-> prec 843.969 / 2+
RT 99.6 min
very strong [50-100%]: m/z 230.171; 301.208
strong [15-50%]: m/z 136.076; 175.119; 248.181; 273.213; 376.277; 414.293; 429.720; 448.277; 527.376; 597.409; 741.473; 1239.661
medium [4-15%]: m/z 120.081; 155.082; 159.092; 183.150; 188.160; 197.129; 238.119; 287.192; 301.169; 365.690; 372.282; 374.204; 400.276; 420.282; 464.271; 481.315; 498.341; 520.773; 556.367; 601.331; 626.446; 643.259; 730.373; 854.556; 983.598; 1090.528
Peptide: (tmt)-AFPGTEEEVPILR
Assignment confidence: 0.90
Modified residues: a TMT 6/10/11-plex tag on the N-terminus
Molecular formula: C74[13C]4H124N17[15N]O23
Matched intensity: 47%
Bonds covered: 5 of 12
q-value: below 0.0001
Protein: Nesprin-1 (Syne1, Q6ZWR6)
Taxon: Mus musculus
Neutral mass: 1685.923 Da
Residues the ladder does not order: P3-E8, P10-L12
Ions assigned: 120.081 = immonium F, 175.119 = y1, 230.171 = intact tag, 273.213 = a1, 301.208 = b1, 420.282 = a2, 448.277 = b2, 481.315 = y4-NH3, 498.341 = y4, 597.409 = y5, 643.259 = internal PGTEEE, 1090.528 = b8, 1239.661 = y11

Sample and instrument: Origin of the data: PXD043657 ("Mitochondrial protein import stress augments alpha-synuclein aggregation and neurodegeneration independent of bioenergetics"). The sample was taken from Mus musculus. Recorded for this sample: material: spinal cord, Triton X-100 insoluble fraction; extract: 0.5% Triton X-100 insoluble fraction. Protein digestion was performed with trypsin. Instrument for these spectra: Orbitrap Fusion Lumos.